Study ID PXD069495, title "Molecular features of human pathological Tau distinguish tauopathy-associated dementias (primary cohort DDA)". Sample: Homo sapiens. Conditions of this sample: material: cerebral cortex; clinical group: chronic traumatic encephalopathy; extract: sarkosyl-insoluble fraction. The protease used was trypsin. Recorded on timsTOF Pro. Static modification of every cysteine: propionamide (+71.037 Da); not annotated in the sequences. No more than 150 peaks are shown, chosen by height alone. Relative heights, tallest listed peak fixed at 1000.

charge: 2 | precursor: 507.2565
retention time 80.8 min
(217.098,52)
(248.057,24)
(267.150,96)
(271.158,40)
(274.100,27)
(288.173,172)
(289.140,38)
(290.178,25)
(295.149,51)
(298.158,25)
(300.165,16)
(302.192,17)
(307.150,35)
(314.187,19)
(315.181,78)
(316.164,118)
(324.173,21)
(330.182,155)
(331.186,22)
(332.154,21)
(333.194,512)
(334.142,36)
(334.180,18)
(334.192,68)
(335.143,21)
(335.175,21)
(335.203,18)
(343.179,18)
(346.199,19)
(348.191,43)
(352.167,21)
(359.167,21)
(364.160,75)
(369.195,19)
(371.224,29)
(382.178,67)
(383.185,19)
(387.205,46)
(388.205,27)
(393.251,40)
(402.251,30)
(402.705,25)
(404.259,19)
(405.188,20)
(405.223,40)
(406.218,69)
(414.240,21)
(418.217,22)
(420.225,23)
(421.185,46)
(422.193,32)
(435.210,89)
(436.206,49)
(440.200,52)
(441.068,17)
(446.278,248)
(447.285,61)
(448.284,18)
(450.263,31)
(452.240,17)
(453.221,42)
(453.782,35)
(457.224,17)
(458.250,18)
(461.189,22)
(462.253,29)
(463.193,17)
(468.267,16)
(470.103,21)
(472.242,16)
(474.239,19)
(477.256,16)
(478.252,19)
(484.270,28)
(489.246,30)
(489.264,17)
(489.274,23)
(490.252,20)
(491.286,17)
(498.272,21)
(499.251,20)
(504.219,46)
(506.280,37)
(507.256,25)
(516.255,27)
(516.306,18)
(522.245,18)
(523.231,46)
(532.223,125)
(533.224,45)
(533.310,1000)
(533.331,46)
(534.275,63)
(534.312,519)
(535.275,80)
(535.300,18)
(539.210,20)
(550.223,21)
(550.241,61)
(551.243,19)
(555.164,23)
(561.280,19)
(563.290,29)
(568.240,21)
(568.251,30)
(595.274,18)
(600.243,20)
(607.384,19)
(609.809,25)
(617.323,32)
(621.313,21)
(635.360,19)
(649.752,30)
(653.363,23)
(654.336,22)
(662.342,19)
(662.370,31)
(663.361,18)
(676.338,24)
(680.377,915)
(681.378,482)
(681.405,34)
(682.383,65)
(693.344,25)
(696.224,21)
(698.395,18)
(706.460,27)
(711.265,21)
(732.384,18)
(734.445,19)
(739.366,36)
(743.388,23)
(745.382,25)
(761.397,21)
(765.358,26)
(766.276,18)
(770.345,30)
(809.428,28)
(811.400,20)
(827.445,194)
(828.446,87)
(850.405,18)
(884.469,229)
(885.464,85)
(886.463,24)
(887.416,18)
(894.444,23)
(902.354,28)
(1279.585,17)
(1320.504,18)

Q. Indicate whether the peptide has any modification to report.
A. No modifications to list.

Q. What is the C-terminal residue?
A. Residue: lysine (K).

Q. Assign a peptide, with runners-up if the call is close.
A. EGFFSLWK (99%)

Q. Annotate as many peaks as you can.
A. y2-H2O = 315.181, y2-NH3 = 316.164, internal-FSL-H2O = 330.182, internal-FSL-H2O M+1 = 331.186, y2 = 333.194, b3 = 334.142, internal-FSL = 348.191, internal-GFF = 352.167, internal-SLW-H2O = 369.195, internal-FFS = 382.178, internal-FFS M+1 = 383.185, internal-SLW = 387.205, y6-H2O(2+) = 405.223, y3 = 446.278, y3 M+1 = 447.285, b4-H2O = 463.193, prec(2+) = 507.256, y4 = 533.310, internal-FSLW = 534.275, y4 M+1 = 534.312, b5 = 568.240, y5-H2O = 662.370, y5-NH3 = 663.361, y5 = 680.377, y5 M+1 = 681.378, y5 M+2 = 682.383, y6-H2O = 809.428, y6 = 827.445, y6 M+1 = 828.446, y7 = 884.469

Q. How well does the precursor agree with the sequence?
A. The m/z should be 507.2582 in theory, so the error is -3.3 ppm.

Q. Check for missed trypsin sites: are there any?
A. Missed cleavages: none.

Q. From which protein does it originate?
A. Mitochondrial 2-oxoglutarate/malate carrier protein (SLC25A11, Q02978), residues 273 to 280.

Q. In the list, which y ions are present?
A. y2, y3, y4, y5, y6 and y7.